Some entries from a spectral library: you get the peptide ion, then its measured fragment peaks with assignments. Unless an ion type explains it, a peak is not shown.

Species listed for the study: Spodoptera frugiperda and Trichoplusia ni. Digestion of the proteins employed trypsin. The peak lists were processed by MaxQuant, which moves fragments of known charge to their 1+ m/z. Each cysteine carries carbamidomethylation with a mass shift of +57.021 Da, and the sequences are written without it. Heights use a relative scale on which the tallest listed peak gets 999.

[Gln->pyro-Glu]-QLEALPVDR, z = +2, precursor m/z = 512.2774
486.267 (999) y4
354.166 (438) b3
425.204 (214) b4
599.353 (162) y5
670.389 (122) y6
197.129 (119) a2
225.124 (117) b2
201.087 (103) int. EA
175.119 (90) y1
243.638 (69) y4^2
326.171 (53) a3
469.242 (44) y4-17
389.215 (23) y3
407.194 (22) b4-18
397.208 (20) a4
799.431 (19) y7
290.146 (19) y2
468.256 (15) y4-18
Confidence: 0.99